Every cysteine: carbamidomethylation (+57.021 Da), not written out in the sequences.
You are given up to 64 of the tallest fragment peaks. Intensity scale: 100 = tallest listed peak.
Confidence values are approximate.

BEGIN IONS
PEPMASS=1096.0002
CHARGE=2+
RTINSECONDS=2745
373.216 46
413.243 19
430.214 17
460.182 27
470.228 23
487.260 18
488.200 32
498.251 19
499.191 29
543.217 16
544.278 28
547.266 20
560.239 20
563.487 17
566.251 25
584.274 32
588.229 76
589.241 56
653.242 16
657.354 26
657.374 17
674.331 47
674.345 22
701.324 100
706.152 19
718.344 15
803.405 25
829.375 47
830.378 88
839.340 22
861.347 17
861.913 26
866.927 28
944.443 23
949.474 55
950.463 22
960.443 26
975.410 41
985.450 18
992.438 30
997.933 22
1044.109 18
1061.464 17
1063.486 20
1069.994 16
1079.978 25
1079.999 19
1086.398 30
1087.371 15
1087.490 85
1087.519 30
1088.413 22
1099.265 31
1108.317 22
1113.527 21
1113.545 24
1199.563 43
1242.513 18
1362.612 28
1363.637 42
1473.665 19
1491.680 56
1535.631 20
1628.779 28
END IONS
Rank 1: ICDAQIQYSYEYLGNTPR (prob. 99%)
Molecular formula: C96H143N25O32S | Monoisotopic mass: 2190.0052 Da | Share of listed intensity explained: 39% | Bond coverage: 10 of 17 | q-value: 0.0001 | Neutral mass: 2189.986 Da
Peak labels:
701.324 b6
1087.490 parent-NH3++
588.229 b5
949.474 y8
829.375 b7
373.216 y3
1199.563 y10
975.410 b8-NH3
992.438 b8
1362.612 y11
544.278 y5
460.182 b4
803.405 y7-NH3
470.228 y4-NH3
1473.665 y12-NH3
1242.513 b10
487.260 y4
657.374 y6
1061.464 b9-H2O

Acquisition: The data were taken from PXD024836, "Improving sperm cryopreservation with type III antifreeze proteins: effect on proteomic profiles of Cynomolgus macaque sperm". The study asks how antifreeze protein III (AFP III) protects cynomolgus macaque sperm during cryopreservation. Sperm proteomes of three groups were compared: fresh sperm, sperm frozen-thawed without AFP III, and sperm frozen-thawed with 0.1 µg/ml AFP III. The sample: organism: Macaca fascicularis; material: sperm. Proteolysis was carried out with trypsin. The instrument in this experiment was timsTOF Pro.